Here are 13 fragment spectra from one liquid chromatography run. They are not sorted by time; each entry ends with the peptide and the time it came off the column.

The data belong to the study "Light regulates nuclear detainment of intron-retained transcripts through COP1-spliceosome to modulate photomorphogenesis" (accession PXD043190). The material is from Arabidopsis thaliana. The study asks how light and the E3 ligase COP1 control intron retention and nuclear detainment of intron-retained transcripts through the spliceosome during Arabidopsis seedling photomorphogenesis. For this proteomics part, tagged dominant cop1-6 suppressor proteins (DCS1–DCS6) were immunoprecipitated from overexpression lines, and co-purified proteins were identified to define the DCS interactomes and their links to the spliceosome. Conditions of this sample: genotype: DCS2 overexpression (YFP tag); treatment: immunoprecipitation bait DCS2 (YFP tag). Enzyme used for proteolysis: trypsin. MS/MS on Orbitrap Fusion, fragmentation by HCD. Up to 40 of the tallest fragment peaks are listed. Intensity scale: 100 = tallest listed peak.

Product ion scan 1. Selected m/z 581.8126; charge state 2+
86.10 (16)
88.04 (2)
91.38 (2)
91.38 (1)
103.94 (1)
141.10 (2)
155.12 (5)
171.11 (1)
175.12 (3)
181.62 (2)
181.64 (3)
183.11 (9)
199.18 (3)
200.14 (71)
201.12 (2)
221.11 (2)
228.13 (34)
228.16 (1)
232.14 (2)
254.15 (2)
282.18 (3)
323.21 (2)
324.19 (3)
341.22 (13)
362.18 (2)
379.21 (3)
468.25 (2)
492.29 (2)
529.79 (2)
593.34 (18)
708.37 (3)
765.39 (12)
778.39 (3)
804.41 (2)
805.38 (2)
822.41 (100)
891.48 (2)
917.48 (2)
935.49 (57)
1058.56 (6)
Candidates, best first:
- NLIGGDTLFGR: 99%
Interpreted peaks:
86.10,L/I immonium
88.04,D immonium
171.11,int. IG
175.12,y1
200.14,a2
228.13,b2
232.14,y2
323.21,b3-H2O
324.19,b3-NH3
341.22,b3
362.18,y3-NH3
379.21,y3
468.25,y9²⁺
492.29,y4
593.34,y5
708.37,y6
765.39,y7
804.41,y8-H2O
805.38,y8-NH3
822.41,y8
917.48,y9-H2O
935.49,y9
RT: 84.7 min

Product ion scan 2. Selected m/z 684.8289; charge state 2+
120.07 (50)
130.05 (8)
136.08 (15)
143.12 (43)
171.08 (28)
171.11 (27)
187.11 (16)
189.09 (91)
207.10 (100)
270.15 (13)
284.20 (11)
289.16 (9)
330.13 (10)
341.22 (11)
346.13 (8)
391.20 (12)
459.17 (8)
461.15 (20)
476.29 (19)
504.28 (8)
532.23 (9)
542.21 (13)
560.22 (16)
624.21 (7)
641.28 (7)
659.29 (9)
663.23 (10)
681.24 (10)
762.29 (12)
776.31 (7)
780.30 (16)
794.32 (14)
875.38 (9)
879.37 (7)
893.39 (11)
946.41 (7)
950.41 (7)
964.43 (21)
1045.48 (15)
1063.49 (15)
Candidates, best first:
- GILGYTEDDVVST: 99%
Interpreted peaks:
120.07,y1
136.08,Y immonium
143.12,a2
171.11,b2
187.11,int. VS
189.09,y2-H2O
207.10,y2
284.20,b3
330.13,int. DDV
341.22,b4
346.13,int. TED
459.17,int. EDDV
461.15,int. TEDD
476.29,a5
504.28,b5
946.41,b9-H2O
964.43,b9
1045.48,b10-H2O
1063.49,b10
RT: 88.4 min

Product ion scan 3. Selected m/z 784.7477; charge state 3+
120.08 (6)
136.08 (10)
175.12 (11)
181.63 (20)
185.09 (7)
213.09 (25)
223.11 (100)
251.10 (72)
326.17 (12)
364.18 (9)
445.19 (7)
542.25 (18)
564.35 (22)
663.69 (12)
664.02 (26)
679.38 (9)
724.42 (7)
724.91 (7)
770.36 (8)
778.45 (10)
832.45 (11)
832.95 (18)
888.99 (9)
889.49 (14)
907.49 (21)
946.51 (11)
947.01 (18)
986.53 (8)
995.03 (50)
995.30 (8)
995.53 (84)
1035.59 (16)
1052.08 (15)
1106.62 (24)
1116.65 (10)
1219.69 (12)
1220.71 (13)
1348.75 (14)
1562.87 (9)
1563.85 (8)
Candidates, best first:
- SYLPDLTDVELAKEVDYLLR: 99%
Interpreted peaks:
136.08,Y immonium
175.12,y1
185.09,int. PD-CO
213.09,int. PD
223.11,a2
251.10,b2
326.17,int. LPD
364.18,b3
542.25,int. PDLTD
564.35,y4
663.69,y17³⁺
664.02,y17³⁺ iso1
679.38,y5
724.42,y12²⁺
778.45,y6
832.45,y14²⁺
832.95,y14²⁺ iso1
888.99,y15²⁺
889.49,y7-H2O
907.49,y7
946.51,y16²⁺
947.01,y16²⁺ iso1
986.53,y17-NH3²⁺
995.03,y17²⁺
995.53,y17²⁺ iso1
1035.59,y8
1106.62,y9
1219.69,y10
1348.75,y11
1562.87,y13
RT: 114.8 min

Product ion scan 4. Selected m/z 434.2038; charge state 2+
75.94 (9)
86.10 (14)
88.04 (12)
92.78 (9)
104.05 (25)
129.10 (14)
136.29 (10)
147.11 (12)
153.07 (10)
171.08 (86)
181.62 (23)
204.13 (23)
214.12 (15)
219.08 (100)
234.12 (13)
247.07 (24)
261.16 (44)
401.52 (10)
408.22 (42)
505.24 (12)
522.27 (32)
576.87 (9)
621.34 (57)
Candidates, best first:
- DMVNFGGK: 99%
Interpreted peaks:
88.04,a1
104.05,M immonium
129.10,y1-H2O
147.11,y1
204.13,y2
214.12,int. VN
219.08,a2
247.07,b2
261.16,y3
408.22,y4
505.24,y5-NH3
522.27,y5
621.34,y6
RT: 41.9 min

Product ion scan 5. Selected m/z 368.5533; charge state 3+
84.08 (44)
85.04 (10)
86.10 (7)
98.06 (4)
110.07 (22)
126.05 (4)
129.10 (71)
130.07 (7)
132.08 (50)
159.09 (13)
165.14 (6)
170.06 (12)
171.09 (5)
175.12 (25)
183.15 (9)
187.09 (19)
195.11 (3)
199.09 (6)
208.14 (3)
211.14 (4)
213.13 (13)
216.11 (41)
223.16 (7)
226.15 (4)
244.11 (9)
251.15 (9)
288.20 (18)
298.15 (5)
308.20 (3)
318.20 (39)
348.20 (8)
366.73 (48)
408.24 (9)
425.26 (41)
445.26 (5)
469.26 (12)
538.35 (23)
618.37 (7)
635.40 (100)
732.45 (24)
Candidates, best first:
- GWKPPLHIR: 99%
Interpreted peaks:
84.08,K-NH3 immonium
86.10,L/I immonium
110.07,H immonium
159.09,W immonium
175.12,y1
183.15,int. PL-CO
195.11,int. PP
211.14,int. PL
213.13,y3²⁺
216.11,a2
223.16,int. LH-CO
226.15,int. KP
244.11,b2
251.15,int. LH
288.20,y2
308.20,int. PPL
318.20,y5²⁺
348.20,int. PLH
366.73,y6²⁺
408.24,y3-NH3
425.26,y3
445.26,int. PPLH
469.26,b4
538.35,y4
618.37,y5-NH3
635.40,y5
732.45,y6
RT: 43.9 min

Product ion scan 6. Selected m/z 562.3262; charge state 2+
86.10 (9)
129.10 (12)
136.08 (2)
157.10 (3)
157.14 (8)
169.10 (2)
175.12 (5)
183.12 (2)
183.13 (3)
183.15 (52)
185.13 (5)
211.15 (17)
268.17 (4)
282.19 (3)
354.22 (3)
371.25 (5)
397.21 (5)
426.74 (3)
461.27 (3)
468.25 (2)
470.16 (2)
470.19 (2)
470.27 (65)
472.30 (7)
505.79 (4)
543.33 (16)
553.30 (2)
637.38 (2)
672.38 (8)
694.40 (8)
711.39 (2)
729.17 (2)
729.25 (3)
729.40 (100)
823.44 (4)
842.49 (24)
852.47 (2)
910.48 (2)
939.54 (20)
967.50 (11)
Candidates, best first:
- LAPIGEATPVR: 99%
Interpreted peaks:
86.10,L/I immonium
157.14,a2
169.10,int. AP
175.12,y1
183.15,int. PI-CO
185.13,b2
211.15,int. PI
268.17,int. PIG
282.19,b3
354.22,y3-NH3
371.25,y3
397.21,int. PIGE
461.27,y9-H2O²⁺
468.25,int. PIGEA
470.27,y9²⁺
472.30,y4
505.79,y10²⁺
543.33,y5
672.38,y6
711.39,y7-H2O
729.40,y7
842.49,y8
939.54,y9
RT: 49.0 min

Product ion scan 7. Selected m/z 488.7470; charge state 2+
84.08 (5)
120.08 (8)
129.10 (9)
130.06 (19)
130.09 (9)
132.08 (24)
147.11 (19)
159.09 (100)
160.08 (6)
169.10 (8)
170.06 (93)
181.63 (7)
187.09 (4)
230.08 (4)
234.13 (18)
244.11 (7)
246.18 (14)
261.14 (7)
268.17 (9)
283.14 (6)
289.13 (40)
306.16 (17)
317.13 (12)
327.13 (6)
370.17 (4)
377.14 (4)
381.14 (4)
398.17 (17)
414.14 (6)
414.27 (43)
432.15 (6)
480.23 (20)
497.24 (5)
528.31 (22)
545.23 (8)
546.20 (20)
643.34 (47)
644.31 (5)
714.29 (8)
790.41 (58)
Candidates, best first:
- WFDNPAVK: 99%
Interpreted peaks:
84.08,K-NH3 immonium
120.08,F immonium
129.10,y1-H2O
130.09,y1-NH3
147.11,y1
159.09,W immonium
169.10,int. PA
230.08,int. DN
246.18,y2
268.17,int. PAV
283.14,int. NPA
306.16,a2
327.13,int. DNP
377.14,int. FDN
398.17,int. DNPA
414.27,y4
480.23,precursor-NH3²⁺
528.31,y5
546.20,b4-NH3
643.34,y6
714.29,b6-NH3
790.41,y7
RT: 54.0 min

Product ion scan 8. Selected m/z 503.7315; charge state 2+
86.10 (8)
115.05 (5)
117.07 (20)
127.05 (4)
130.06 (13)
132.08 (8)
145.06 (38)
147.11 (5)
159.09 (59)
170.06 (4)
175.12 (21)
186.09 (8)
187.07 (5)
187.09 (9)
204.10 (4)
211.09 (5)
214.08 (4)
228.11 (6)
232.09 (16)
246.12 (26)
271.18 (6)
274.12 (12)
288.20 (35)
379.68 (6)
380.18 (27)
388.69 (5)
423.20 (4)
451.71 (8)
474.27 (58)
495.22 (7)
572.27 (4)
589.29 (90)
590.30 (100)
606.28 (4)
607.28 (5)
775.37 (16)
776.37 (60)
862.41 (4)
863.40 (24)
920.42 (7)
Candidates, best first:
- SGSWDGELR: 99%
Interpreted peaks:
86.10,L/I immonium
117.07,a2
127.05,b2-H2O
145.06,b2
159.09,W immonium
175.12,y1
187.07,int. GE
204.10,a3
214.08,b3-H2O
232.09,b3
246.12,int. SW-CO
271.18,y2-NH3
274.12,int. SW
288.20,y2
379.68,y6-NH3²⁺
474.27,y4
495.22,precursor-NH3²⁺
589.29,y5
775.37,y6
862.41,y7
RT: 39.2 min

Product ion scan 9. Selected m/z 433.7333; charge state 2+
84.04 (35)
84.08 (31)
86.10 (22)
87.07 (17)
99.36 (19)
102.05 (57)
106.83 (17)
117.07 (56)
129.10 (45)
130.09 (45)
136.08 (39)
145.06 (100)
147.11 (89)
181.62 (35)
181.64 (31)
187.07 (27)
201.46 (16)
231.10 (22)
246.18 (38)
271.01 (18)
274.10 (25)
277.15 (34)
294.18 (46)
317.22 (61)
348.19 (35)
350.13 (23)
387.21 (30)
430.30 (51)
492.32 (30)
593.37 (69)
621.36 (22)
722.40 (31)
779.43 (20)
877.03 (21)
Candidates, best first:
- SGEYLAVK: 99%
Interpreted peaks:
84.04,E-H2O immonium
84.08,K-NH3 immonium
86.10,L/I immonium
102.05,E immonium
117.07,a2
129.10,y1-H2O
130.09,y1-NH3
136.08,Y immonium
145.06,b2
147.11,y1
187.07,int. GE
246.18,y2
274.10,b3
277.15,int. YL
317.22,y3
348.19,int. YLA
350.13,int. GEY
430.30,y4
593.37,y5
779.43,y7
RT: 31.0 min

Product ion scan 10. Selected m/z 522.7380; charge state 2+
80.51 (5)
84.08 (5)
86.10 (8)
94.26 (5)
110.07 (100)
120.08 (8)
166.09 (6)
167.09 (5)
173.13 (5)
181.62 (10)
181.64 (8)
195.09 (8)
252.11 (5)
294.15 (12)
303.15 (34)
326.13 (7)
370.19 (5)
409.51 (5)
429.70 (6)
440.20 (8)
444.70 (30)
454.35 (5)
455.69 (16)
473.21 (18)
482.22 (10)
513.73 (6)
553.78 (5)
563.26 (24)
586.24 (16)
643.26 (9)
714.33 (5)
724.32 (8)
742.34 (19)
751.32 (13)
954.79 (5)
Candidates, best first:
- VGHGMPYHF: 99%
Interpreted peaks:
110.07,H immonium
120.08,F immonium
166.09,y1
167.09,int. GH-CO
195.09,int. GH
294.15,b3
303.15,y2
326.13,int. HGM
440.20,b8²⁺
444.70,y7²⁺
473.21,y8²⁺
482.22,b5
513.73,precursor-H2O²⁺
563.26,y4
714.33,a7
724.32,b7-H2O
742.34,b7
751.32,y6
RT: 44.0 min

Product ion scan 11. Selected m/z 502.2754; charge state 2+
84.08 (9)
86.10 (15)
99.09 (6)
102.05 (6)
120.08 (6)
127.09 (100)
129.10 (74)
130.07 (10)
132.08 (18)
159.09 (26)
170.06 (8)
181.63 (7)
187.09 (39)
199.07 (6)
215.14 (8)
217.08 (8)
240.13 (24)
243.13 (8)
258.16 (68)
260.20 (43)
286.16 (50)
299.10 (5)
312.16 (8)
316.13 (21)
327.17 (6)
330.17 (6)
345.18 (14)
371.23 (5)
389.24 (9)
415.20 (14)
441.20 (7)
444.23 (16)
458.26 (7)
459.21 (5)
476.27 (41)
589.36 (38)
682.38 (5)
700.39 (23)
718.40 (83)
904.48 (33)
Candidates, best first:
- VWEISEKL: 99%
Interpreted peaks:
84.08,K-NH3 immonium
86.10,L/I immonium
102.05,E immonium
159.09,W immonium
199.07,int. SE-H2O
215.14,int. EI-CO
217.08,int. SE
243.13,int. EI
258.16,a2
260.20,y2
286.16,b2
312.16,int. EIS-H2O
316.13,int. WE
327.17,int. SEK-H2O
330.17,int. EIS
345.18,int. SEK
371.23,y3-H2O
389.24,y3
415.20,b3
444.23,y7-NH3²⁺
458.26,y4-H2O
459.21,int. EISE
476.27,y4
589.36,y5
700.39,y6-H2O
718.40,y6
904.48,y7
RT: 75.7 min

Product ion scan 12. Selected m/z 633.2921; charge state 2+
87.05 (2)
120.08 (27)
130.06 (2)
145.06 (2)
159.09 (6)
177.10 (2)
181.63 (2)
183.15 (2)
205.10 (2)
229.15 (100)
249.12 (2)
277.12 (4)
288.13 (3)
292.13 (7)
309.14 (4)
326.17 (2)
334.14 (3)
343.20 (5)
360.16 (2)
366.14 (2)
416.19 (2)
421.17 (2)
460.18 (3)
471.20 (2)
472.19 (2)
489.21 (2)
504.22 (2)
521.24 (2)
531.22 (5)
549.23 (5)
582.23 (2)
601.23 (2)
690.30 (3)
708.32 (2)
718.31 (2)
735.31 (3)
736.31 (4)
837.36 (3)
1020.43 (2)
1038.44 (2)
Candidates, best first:
- SGFEGAWTSNPL: 99%
Interpreted peaks:
87.05,N immonium
120.08,F immonium
145.06,b2
159.09,W immonium
177.10,int. GF-CO
205.10,int. GF
229.15,y2
249.12,int. FE-CO
277.12,int. FE
288.13,int. WT
292.13,b3
326.17,y3-NH3
334.14,int. GFE
343.20,y3
416.19,int. GAWT
421.17,b4
460.18,b5-H2O
489.21,int. WTSN
521.24,a6
531.22,b6-H2O
549.23,b6
735.31,b7
RT: 96.2 min

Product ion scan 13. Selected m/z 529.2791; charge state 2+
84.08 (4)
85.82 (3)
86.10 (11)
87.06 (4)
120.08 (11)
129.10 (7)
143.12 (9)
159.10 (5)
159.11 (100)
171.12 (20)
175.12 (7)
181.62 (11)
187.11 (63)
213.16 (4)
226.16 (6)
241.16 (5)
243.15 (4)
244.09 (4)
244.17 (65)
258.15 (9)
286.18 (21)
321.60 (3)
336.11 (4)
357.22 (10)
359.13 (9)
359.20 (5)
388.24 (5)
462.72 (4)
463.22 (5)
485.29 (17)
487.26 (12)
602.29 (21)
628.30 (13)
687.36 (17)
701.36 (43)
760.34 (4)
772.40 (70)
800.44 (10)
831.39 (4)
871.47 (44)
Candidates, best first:
- SVVAVDQDPK: 99%
Interpreted peaks:
84.08,K-NH3 immonium
129.10,y1-H2O
143.12,int. VA-CO
159.11,a2
171.12,int. VA
187.11,b2
244.09,int. DQ
244.17,y2
286.18,b3
357.22,b4
359.13,int. DQD
359.20,y3
487.26,y4
602.29,y5
701.36,y6
772.40,y7
871.47,y8
RT: 26.9 min